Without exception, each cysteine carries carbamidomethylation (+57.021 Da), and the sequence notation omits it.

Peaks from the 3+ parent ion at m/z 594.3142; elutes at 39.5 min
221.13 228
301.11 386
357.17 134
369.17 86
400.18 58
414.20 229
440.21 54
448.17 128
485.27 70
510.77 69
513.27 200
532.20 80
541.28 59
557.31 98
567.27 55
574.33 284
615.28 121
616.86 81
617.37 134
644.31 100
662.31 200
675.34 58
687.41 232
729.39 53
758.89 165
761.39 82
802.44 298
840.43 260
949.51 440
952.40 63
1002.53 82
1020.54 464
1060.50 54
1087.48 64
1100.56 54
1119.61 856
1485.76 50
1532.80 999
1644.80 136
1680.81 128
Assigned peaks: {"y5": 574.33, "y6": 687.41, "y7": 802.44, "y8": 949.51, "y9": 1020.54, "y9²⁺": 510.77, "y10": 1119.61, "y11²⁺": 616.86, "y14": 1532.80, "y15²⁺": 840.43, "b6": 662.31, "b7": 761.39, "y5-NH3": 557.31, "y9-H2O": 1002.53, "y13-H2O²⁺": 729.39, "b5-NH3": 532.20, "b6-H2O": 644.31, "a2": 221.13, "int. GNE": 301.11, "int. GNEI": 414.20}
Sequence: TFGNEIVAFDLNANKK [0.99]
Monoisotopic mass: 1779.9155 Da | Backbone bonds with an ion: 9 of 15 | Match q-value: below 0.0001 | Protein match: CarboxypepD_reg-like domain-containing protein (SAMN05444388_103111, A0A1M5KKC6) | Location: 361-376 | Observed mass: 1779.921 Da | Residues the ladder does not order: G3-E5, N12-K16

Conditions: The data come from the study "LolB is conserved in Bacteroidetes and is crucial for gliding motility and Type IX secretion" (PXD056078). The sample was obtained from Flavobacterium johnsoniae. The sample was digested using trypsin. Measured on timsTOF Pro.